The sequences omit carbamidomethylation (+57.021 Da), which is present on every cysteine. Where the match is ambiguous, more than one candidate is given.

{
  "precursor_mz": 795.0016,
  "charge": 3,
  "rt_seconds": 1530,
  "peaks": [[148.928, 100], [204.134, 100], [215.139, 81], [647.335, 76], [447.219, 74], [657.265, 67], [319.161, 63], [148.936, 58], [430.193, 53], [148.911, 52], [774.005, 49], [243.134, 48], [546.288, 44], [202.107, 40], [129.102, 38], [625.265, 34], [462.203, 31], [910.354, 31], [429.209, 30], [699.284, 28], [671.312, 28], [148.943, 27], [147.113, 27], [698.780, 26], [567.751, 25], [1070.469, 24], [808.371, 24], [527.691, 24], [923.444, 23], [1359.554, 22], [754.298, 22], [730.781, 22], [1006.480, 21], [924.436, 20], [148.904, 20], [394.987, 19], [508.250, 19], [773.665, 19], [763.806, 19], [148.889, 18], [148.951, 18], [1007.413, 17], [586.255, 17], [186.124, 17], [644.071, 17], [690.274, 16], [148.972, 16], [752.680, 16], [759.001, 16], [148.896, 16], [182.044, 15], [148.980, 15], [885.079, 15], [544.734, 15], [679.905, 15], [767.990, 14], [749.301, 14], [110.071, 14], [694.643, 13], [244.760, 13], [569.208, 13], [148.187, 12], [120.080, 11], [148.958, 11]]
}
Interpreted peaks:
204.13 → y2
215.14 → a2
647.34 → y6
447.22 → y4
657.27 → b10²⁺
319.16 → y3
430.19 → y4-NH3
774.01 → precursor-CH4SO³⁺ isotope
243.13 → b2
546.29 → y5
129.10 → y1-H2O
462.20 → b7²⁺
910.35 → b14-H2O²⁺
429.21 → y4-H2O
671.31 → b5
147.11 → y1
808.37 → b6
923.44 → y8
730.78 → b11²⁺
1006.48 → y9-CH4SO
508.25 → b4
773.67 → precursor-CH4SO³⁺
186.12 → y2-H2O
110.07 → Imm-H
120.08 → Imm-F
Possible peptides:
- LEQHYHDM[+15.9949]QDM[+15.9949]EFTVQDGK (confidence 0.99)
Molecular formula: C100H147N27O37S2; Precursor error: -2.6 ppm; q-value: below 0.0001; Residues the ladder does not order: L1-E2, Q3-H4, M8-D10, E12-F13

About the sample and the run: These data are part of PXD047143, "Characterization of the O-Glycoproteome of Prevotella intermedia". The origin of the sample is Prevotella intermedia ATCC 25611 = DSM 20706. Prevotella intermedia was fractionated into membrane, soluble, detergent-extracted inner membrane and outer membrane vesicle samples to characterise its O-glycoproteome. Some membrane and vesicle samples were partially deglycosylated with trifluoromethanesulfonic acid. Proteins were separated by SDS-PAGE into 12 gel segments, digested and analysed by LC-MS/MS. The sample: strain: ATCC 25611. Proteins were cut into peptides with trypsin. The experiment used Orbitrap Fusion Lumos as its mass spectrometer.